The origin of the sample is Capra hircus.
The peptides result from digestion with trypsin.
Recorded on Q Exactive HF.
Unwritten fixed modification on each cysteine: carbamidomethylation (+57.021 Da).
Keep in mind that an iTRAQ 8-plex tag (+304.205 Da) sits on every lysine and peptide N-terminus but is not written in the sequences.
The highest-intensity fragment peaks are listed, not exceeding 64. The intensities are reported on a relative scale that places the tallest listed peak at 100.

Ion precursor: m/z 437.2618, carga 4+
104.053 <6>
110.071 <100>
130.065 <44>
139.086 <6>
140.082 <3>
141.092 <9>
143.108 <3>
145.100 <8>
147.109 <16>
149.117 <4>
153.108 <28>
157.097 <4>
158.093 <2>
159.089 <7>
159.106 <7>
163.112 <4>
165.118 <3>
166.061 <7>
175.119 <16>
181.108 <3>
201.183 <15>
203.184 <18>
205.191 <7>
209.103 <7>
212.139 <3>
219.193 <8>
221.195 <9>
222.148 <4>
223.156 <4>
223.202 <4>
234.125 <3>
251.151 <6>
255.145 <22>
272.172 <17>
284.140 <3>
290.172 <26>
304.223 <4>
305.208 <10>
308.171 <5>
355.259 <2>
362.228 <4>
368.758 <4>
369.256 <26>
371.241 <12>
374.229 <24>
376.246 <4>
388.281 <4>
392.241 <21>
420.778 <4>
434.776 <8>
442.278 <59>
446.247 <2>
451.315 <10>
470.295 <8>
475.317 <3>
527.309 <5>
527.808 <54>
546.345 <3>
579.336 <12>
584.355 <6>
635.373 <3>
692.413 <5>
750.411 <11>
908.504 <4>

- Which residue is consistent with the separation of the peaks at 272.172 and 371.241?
  A difference of 99.069 is observed; it matches valine (V), residue mass 99.068.

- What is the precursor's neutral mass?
  Subtract 1.00728 from the m/z and multiply the result by 4: 1745.018 Da.

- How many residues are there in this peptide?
  Residues: 10.

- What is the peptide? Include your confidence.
  KMADLHAVPR
Assignment confidence: confident

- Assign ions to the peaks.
  175.119 is y1, 272.172 is y2, 371.241 is y3, 442.278 is y4, 579.336 is y5, 290.172 is y5^2+, 692.413 is y6, 369.256 is b1^2+, 434.776 is b2^2+, 470.295 is b3^2+, 527.808 is b4^2+, 584.355 is b5^2+, 158.093 is y1-17, 255.145 is y2-17, 181.108 is internal HA-28, 209.103 is internal HA, 223.156 is internal LH-28, 251.151 is internal LH, 308.171 is internal HAV, 104.053 is imm M, 110.071 is imm H